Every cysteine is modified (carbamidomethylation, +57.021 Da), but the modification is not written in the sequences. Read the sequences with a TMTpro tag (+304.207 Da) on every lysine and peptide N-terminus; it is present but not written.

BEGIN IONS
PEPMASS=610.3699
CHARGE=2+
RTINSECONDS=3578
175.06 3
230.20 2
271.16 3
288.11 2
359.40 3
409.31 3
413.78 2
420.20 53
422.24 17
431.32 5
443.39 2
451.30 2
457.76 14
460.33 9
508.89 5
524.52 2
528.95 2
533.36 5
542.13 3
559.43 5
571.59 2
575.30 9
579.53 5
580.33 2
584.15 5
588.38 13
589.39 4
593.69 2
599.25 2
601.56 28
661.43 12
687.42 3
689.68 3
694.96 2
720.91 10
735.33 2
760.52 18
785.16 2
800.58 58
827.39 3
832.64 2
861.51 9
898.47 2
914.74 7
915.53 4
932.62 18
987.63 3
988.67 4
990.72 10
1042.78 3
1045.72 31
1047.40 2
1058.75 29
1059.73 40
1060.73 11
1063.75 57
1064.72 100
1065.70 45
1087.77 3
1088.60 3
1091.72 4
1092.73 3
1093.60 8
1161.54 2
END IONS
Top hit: DLQVTAIR
Reliability: almost certain
Alternatives: none in contention
Mods: only the fixed ones | Calculated mass: 1218.7257 Da | Intensity explained: 36% | Observed mass: 1218.725 Da
Peaks accounted for:
- y_1+, 175.06
- y_2+, 288.11
- y_3+, 359.40
- b_1+, 420.20
- y_4-NH3+, 443.39
- y_4+, 460.33
- b_2+, 533.36
- y_5+, 559.43
- parent-H2O++, 601.56
- b_3+, 661.43
- y_6+, 687.42
- b_4+, 760.52
- y_7+, 800.58
- b_5+, 861.51
- b_6+, 932.62
- b_7+, 1045.72

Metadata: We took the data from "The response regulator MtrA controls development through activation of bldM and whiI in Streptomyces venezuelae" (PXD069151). Source organism: Streptomyces venezuelae. Sample details: strain: NRRL B-65442; material: mycelium from agar colonies; time: 5 days; mixed channels: wild type and mtrA deletion, each on MYM agar and R2YE agar; genome: NZ_CP018074.1. The protease here was trypsin. Fragmentation by CID; spectra measured on Orbitrap Eclipse. Expect fragment mass errors of up to 0.5 m/z.